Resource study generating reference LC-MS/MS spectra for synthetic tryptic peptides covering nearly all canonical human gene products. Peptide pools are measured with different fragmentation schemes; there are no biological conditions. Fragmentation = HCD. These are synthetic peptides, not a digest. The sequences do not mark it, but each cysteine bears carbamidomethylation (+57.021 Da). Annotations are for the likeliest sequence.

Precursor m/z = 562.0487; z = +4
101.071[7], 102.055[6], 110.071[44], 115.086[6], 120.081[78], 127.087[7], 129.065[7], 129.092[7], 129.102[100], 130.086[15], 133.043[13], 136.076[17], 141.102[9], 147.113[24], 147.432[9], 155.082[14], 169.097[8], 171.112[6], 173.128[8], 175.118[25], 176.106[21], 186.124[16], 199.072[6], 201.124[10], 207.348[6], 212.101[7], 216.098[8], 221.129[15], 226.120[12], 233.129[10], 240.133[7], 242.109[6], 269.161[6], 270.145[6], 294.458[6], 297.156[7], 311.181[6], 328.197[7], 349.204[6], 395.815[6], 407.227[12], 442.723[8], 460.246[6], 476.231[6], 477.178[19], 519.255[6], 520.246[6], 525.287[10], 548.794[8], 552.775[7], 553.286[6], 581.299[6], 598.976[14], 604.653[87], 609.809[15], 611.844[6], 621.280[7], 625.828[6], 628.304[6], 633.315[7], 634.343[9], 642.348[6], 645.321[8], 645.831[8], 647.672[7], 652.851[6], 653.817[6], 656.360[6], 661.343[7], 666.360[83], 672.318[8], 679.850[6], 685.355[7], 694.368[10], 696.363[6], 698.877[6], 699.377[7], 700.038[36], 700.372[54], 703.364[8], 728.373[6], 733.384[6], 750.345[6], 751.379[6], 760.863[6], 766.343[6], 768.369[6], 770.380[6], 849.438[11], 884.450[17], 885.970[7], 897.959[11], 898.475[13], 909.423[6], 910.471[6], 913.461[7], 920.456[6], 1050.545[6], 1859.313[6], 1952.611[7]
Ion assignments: 120.08 -> immonium F, 133.04 -> immonium C(cam), 136.08 -> immonium Y, 175.12 -> y1, 221.13 -> a2, 226.12 -> int. GPA, 240.13 -> int. PAA, 297.16 -> int. GPAA, 311.18 -> int. PGR, 442.72 -> y9^2, 553.29 -> y16^3, 604.65 -> b19^3, 625.83 -> y13-NH3^2, 633.32 -> y6, 634.34 -> y13^2, 666.36 -> y20^3, 700.04 -> y21^3, 700.37 -> y21^3+i, 751.38 -> y15^2, 849.44 -> y17-NH3^2, 884.45 -> y9, 897.96 -> b19-NH3^2
Suggested sequence: FTGKPGRAYGLGRPGPAAGCVR
Posterior probability: 90%
Lower-ranked matches: none close
Calculated mass: 2244.1698 Da | Precursor mass error: -1.8 ppm | Order not fixed by the main ion series: G3-G6, A8-Y9, G10-R13, P14-P16, A17-G19, C20-V21